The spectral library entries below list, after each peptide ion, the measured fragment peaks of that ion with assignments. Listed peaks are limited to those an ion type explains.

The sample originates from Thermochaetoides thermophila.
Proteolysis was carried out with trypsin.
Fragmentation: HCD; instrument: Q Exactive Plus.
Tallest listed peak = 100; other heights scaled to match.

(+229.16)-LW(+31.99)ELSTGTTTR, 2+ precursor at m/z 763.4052
158.092 15 [y1-17] / 175.119 55 [y1] / 230.170 90 [intact tag] / 259.139 19 [y2-17] / 276.166 9 [y2]
315.258 27 [a1] / 343.253 38 [b1] / 360.187 10 [y3-17] / 478.258 9 [y4] / 535.283 13 [y5]
561.323 20 [b2] / 636.328 14 [y6] / 662.369 20 [a3] / 690.365 55 [b3] / 723.362 28 [y7]
754.400 64 [prec-18(2+)] / 775.456 10 [a4] / 803.449 48 [b4] / 836.445 46 [y8] / 890.480 40 [b5]
965.488 26 [y9] / 973.521 10 [b6-18] / 991.531 20 [b6] / 1048.550 32 [b7] / 1121.608 7 [a8]
1131.589 8 [b8-18] / 1149.600 24 [b8] / 1166.530 100 [y10-17] / 1183.556 52 [y10] / 1232.640 7 [b9-18]
1250.641 14 [b9]
Posterior probability: 90%

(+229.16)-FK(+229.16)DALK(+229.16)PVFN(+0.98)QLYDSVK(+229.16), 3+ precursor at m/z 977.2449
120.080 6 [immonium F] / 230.170 47 [intact tag] / 376.275 30 [y1] / 475.343 7 [y2] / 562.375 39 [y3]
677.402 12 [y4] / 695.954 56 [b6(2+)] / 744.481 5 [b7(2+)] / 794.016 30 [b8(2+)] / 840.461 13 [y5]
849.520 26 [b3] / 867.550 18 [b9(2+)] / 920.568 5 [b4] / 925.062 100 [b10(2+)] / 953.546 16 [y6]
971.240 9 [prec-18(3+)] / 989.092 16 [b11(2+)] / 1033.644 12 [b5] / 1041.107 10 [y14(2+)] / 1063.594 10 [y7-18]
1064.581 10 [y7-17] / 1081.605 58 [y7] / 1098.619 5 [y15(2+)] / 1184.671 18 [b14(2+)] / 1196.633 22 [y8]
1343.705 7 [y9] / 1390.898 7 [b6] / 1539.815 18 [y11]
Posterior probability: 98%

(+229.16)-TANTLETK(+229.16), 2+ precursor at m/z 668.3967
230.170 100 [intact tag] / 303.222 23 [a1] / 331.217 49 [b1] / 374.260 12 [a2] / 376.274 39 [y1]
402.254 32 [b2] / 477.322 67 [y2] / 488.302 7 [a3] / 516.297 36 [b3] / 588.353 7 [y3-18]
589.350 15 [a4] / 606.364 51 [y3] / 617.345 36 [b4] / 659.391 83 [prec-18(2+)] / 659.887 87 [prec-17(2+)]
702.434 8 [a5] / 719.449 38 [y4] / 730.429 42 [b5] / 820.497 37 [y5] / 831.473 10 [a6]
859.470 76 [b6] / 932.521 5 [a7] / 934.539 48 [y6] / 960.518 27 [b7] / 1005.577 63 [y7]
Posterior probability: 99%